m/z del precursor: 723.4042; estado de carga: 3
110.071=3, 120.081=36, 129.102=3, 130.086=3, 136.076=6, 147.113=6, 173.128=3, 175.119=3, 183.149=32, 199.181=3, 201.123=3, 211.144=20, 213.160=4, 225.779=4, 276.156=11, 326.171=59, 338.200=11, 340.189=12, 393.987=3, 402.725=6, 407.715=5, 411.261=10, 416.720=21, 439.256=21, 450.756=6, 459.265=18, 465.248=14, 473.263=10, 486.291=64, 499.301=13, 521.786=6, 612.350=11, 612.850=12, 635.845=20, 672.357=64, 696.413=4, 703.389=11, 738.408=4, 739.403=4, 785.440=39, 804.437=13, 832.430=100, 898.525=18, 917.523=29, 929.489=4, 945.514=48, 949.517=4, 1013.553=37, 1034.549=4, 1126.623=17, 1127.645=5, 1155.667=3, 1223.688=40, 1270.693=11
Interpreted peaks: 120.081 = imm(F); 129.102 = y1-H2O; 130.086 = y1-NH3; 147.113 = y1; 183.149 = int. IP-CO; 211.144 = int. IP; 276.156 = y2; 326.171 = int. PLD; 340.189 = int. EIP; 407.715 = b7-H2O 2+; 416.720 = b7 2+; 439.256 = int. IPLD; 473.263 = b8 2+; 486.291 = y4; 499.301 = b4; 521.786 = b9 2+; 612.350 = y11 2+; 612.850 = y11 2+ 13C; 635.845 = b11 2+; 672.357 = y6; 703.389 = b6; 785.440 = y7; 804.437 = a7; 832.430 = b7; 898.525 = y8; 917.523 = a8; 945.514 = b8; 1013.553 = y9; 1126.623 = y10; 1155.667 = b10; 1223.688 = y11; 1270.693 = b11
Call: RKVDGFEIPLDLIGEPLEK, near certain, 99%
Error: +0.9 ppm; Explained intensity: 87%; Bonds covered: 12 of 18; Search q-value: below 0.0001; Observed mass: 2167.191 Da

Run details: Organism(s): Solanum lycopersicum. The sample: strain: Micro-Tom; material: stamens from 10 mm floral buds. Proteolytic enzyme: trypsin. For these measurements the instrument was Q Exactive.